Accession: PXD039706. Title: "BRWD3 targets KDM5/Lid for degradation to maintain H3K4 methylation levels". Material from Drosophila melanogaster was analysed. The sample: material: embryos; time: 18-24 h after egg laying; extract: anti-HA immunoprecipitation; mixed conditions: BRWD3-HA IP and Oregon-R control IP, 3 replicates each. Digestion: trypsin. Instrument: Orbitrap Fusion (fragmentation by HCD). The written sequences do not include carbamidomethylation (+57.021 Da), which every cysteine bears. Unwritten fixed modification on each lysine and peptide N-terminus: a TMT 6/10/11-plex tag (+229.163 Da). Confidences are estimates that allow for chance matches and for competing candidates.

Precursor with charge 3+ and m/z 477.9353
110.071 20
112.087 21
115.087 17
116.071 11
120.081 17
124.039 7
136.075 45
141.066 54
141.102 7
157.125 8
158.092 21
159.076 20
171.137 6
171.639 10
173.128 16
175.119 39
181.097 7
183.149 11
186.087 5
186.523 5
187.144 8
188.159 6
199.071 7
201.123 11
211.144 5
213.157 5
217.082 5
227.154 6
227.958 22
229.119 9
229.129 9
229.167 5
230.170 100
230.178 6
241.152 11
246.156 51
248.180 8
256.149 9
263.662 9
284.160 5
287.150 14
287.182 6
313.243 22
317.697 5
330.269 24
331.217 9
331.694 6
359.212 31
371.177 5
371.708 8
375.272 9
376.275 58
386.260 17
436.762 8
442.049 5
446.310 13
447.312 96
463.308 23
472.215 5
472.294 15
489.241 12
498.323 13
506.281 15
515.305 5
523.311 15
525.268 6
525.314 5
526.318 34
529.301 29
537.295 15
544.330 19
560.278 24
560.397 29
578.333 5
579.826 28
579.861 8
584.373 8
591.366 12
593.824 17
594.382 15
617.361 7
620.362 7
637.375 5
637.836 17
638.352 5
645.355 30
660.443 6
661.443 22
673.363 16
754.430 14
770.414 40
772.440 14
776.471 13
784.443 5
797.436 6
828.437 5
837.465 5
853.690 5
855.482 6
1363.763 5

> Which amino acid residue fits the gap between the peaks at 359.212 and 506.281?
Gap 147.069: phenylalanine (F), residue mass 147.068.

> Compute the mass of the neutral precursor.
First m/z − 1.00728, then × 3: 1430.784 Da.

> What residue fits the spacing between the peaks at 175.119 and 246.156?
They sit 71.037 apart, and that matches alanine (A) (residue mass 71.037).

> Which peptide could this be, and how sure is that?
EFRPLANEAR (99%)

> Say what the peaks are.
y1 at 175.119, y2 at 246.156, y4 at 489.241, y5 at 560.278, y6 at 673.363, y7 at 770.414, y9(2+) at 537.295, b1 at 359.212, b2 at 506.281, b3(2+) at 331.694, b5(2+) at 436.762, b7(2+) at 529.301, b8(2+) at 593.824, y1-NH3 at 158.092, y2-NH3 at 229.129, y4-NH3 at 472.215, b3-NH3 at 645.355, b4-NH3(2+) at 371.708, a1 at 331.217, internal PLANE at 525.268, Imm-R-NH3 at 112.087, Imm-F at 120.081, whole tag at 230.170

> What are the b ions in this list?
b1, b2, b3, b5, b7 and b8.